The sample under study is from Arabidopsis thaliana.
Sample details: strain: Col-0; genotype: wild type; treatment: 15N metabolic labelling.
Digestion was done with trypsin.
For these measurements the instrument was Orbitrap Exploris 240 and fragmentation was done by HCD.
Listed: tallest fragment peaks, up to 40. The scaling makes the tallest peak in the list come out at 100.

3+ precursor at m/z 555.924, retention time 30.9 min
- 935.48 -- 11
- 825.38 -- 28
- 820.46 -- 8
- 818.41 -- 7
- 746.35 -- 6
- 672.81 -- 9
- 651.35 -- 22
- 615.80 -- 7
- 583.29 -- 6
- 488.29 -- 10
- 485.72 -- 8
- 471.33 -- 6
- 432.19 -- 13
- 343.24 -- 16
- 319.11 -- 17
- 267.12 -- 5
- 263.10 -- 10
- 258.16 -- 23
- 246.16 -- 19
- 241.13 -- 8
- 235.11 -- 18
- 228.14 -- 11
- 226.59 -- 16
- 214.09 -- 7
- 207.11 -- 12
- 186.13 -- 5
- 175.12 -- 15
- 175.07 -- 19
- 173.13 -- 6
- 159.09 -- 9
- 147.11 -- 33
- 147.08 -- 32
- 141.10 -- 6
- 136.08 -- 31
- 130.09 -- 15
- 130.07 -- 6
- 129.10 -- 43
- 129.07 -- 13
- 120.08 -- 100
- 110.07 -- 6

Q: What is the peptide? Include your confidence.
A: {"SSFDFM(+15.99)DGYEKPVK": "99%"}

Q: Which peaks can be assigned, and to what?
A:
147.11,y1
343.24,y3
471.33,y4
820.46,y7
935.48,y8
672.81,y11++
746.35,y12++
175.07,b2
129.10,y1-H2O
130.09,y1-NH3
147.08,a2
207.11,int. SF-CO
235.11,int. SF
263.10,int. FD
120.08,immonium F
136.08,immonium Y

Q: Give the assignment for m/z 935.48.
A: Assignment for m/z 935.48: y8, i.e. the last 8 residues (DGYEKPVK), charge 1+.